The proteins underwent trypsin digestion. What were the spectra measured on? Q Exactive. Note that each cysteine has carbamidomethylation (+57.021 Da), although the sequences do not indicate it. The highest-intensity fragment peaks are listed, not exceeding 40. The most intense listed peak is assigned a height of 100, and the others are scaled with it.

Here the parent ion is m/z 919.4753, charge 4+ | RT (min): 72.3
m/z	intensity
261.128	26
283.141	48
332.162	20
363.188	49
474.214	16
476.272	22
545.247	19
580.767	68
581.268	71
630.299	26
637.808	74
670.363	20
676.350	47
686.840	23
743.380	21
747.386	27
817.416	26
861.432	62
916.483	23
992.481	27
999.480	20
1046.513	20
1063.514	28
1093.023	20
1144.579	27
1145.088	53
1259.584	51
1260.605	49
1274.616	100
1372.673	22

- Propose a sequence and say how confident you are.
  M[Oxidation]LAEDELRDAVLLVFANKQDLPNAMNAAEITDK
Certainty: 90%

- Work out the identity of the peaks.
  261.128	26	b2
283.141	48	internal-PNA
332.162	20	b3
363.188	49	y3
474.214	16	?
476.272	22	y4
545.247	19	b9 2+
580.767	68	b10 2+
581.268	71	b10 2+ 13C
630.299	26	b11 2+
637.808	74	y12 2+
670.363	20	?
676.350	47	y6
686.840	23	b12 2+
743.380	21	b13 2+
747.386	27	y7
817.416	26	?
861.432	62	y8
916.483	23	?
992.481	27	y9
999.480	20	?
1046.513	20	?
1063.514	28	y10
1093.023	20	?
1144.579	27	b20 2+
1145.088	53	b20 2+ 13C
1259.584	51	b11
1260.605	49	?
1274.616	100	y12
1372.673	22	b12

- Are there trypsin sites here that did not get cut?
  2: after R8 and K18.

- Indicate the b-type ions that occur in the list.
  b2, b3, b9, b10, b11, b12, b13 and b20.

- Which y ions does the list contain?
  y3, y4, y6, y7, y8, y9, y10 and y12.